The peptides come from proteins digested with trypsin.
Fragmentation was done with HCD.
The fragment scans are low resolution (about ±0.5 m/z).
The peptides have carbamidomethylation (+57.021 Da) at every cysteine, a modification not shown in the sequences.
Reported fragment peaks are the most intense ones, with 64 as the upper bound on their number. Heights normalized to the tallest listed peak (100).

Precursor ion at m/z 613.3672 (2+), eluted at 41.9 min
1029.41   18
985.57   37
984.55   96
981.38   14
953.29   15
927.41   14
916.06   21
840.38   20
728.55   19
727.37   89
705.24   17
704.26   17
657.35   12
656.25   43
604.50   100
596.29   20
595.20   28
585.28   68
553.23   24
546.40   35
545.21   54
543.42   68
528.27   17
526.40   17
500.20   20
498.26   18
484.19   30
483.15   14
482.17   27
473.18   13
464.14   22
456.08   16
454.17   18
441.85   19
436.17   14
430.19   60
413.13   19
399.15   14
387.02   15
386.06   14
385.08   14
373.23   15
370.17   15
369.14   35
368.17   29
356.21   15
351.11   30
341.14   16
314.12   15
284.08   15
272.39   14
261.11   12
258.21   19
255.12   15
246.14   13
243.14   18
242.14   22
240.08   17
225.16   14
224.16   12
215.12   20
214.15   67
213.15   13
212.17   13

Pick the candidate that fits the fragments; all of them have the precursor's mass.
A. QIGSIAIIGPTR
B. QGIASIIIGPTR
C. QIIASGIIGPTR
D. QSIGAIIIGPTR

Option: A; peptide: QIGSIAIIGPTR.

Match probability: 99%
Peak assignments: precursor-18^2 = 604.50; y10 = 984.55; y7 = 727.37; y5 = 543.42; a2 = 214.15; y4 = 430.19; y6 = 656.25; y10 iso1 = 985.57; b4-17 = 369.14; b4-18 = 368.17; b5-17 = 482.17; b6-17 = 553.23; b2 = 242.14; y8 = 840.38; y7 iso1 = 728.55; y4-17 = 413.13; y3 = 373.23; b2-17 = 225.16; y9 = 927.41; y6 iso1 = 657.35; b2-18 = 224.16